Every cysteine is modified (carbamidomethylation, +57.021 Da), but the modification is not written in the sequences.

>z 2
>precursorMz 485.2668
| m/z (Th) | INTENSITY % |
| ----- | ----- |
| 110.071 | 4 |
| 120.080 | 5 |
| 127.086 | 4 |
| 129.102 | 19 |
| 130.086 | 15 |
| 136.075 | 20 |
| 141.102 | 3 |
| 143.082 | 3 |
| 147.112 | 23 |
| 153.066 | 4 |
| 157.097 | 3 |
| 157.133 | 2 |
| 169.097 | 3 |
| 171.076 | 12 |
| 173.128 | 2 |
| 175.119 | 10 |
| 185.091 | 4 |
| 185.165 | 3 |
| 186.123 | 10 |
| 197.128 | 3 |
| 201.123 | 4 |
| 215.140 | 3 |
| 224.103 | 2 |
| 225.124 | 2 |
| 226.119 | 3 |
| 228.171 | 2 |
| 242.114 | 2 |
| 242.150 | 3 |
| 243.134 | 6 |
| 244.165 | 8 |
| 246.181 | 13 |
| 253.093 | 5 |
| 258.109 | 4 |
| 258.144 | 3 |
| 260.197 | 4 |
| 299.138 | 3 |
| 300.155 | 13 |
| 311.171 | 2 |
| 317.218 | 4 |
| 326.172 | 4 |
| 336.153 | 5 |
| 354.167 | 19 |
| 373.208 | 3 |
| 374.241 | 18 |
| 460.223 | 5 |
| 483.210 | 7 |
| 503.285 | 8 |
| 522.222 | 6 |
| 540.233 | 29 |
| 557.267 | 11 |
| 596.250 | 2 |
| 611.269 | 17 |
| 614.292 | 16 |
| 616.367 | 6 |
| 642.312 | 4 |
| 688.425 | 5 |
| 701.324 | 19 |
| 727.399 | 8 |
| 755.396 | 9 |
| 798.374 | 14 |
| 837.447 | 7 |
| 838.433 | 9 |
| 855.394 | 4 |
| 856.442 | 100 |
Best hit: LQ[Ammonia-loss]ELEGAVK (likely)
Measured neutral mass: 968.519 Da
Peak annotations: 129.102: y1-H2O; 130.086: y1-NH3; 147.112: y1; 197.128: a2; 215.140: internal EL-CO; 225.124: b2; 228.171: y2-H2O; 243.134: internal EL; 246.181: y2; 258.109: internal EGA; 300.155: internal LEG; 317.218: y3; 326.172: a3; 336.153: b3-H2O; 354.167: b3; 373.208: y7(2+); 374.241: y4; 483.210: internal Q[Ammonia-loss]ELE; 503.285: y5; 616.367: y6; 727.399: y7-H2O; 838.433: y8-H2O; 856.442: y8

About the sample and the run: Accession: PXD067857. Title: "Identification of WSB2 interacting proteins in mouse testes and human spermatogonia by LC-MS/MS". Species in the dataset: Homo sapiens and Mus musculus. The study identifies proteins interacting with WSB2 in mouse testes and in a human spermatogonia cell line. Lysates were immunoprecipitated with an anti-WSB2 antibody or control IgG and the co-precipitated proteins identified by label-free LC-MS/MS. Conditions of this sample: material: testis lysate; treatment: anti-WSB2 pull-down. Enzyme: trypsin. Measured on Orbitrap Fusion Lumos. The software merged each recognised isotope cluster into one peak at charge 1.